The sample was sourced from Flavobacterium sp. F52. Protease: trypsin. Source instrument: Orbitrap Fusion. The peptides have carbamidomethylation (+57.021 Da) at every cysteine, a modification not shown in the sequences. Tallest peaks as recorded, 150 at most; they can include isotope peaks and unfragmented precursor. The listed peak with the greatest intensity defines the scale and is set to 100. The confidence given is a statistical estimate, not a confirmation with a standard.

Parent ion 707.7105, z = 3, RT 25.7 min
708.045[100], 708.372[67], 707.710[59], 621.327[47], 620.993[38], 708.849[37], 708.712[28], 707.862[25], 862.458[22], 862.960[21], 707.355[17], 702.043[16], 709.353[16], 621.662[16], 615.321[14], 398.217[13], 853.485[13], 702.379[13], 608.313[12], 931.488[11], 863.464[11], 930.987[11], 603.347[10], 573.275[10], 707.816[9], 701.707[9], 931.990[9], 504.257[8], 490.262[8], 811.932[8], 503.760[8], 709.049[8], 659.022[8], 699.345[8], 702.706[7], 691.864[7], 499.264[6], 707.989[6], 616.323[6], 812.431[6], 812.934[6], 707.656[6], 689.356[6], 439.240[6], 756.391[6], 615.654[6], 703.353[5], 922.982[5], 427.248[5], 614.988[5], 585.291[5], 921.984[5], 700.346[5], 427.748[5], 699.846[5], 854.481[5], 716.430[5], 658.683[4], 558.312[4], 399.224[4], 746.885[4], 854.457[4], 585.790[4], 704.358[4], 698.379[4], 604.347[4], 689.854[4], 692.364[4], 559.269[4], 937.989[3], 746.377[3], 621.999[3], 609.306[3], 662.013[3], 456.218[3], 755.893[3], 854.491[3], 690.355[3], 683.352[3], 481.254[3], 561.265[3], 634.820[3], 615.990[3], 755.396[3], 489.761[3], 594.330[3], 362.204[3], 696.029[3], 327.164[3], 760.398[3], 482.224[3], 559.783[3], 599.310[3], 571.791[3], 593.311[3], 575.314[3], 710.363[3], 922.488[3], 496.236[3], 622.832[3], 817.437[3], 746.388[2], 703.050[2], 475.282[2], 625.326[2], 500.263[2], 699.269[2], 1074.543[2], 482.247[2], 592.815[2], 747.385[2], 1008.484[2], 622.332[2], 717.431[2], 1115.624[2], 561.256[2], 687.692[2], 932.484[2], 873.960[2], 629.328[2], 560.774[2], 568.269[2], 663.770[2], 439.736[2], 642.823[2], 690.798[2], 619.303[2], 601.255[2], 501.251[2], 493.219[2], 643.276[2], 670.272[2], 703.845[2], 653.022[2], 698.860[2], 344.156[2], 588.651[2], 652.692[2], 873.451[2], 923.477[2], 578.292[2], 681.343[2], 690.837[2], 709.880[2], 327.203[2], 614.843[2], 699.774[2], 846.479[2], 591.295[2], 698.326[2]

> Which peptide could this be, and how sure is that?
1. FIHTIQHEYVHILNQTK | near certain, 99%

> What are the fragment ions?
  344.156 NQT internal
  398.217 b3
  399.224 b3 isotope
  427.248 y7^2+
  427.748 y7^2+ isotope
  439.240 b7^2+
  481.254 b4-18
  490.262 y4
  499.264 b4
  500.263 b4 isotope
  503.760 b8^2+
  504.257 b8^2+ isotope
  558.312 y9^2+
  585.291 b9^2+
  585.790 b9^2+ isotope
  594.330 b5-18
  603.347 y5
  604.347 y5 isotope
  620.993 y15^3+
  621.327 y15^3+ isotope
  621.662 y15^3+ 2nd isotope
  621.999 y15^3+ 3rd isotope
  622.832 y10^2+
  634.820 b10^2+
  701.707 precursor-18^3+
  702.043 precursor-17^3+
  702.379 precursor-17^3+ isotope
  703.353 b11^2+
  707.710 precursor^3+
  716.430 y6
  717.431 y6 isotope
  746.388 y12-18^2+
  746.885 y12-17^2+
  747.385 y12-17^2+ isotope
  755.396 y12^2+
  755.893 y12^2+ isotope
  756.391 y12^2+ 2nd isotope
  811.932 y13^2+
  812.431 y13^2+ isotope
  812.934 y13^2+ 2nd isotope
  853.485 y7
  854.481 y7 isotope
  854.491 y7 isotope
  862.458 y14^2+
  862.960 y14^2+ isotope
  863.464 y14^2+ 2nd isotope
  873.451 b14^2+
  873.960 b14^2+ isotope
  921.984 y15-18^2+
  922.488 y15-18^2+ isotope
  922.982 y15-18^2+ 2nd isotope
  923.477 y15-18^2+ 3rd isotope
  930.987 y15^2+
  931.488 y15^2+ isotope
  931.990 y15^2+ 2nd isotope
  932.484 y15^2+ 3rd isotope
  1115.624 y9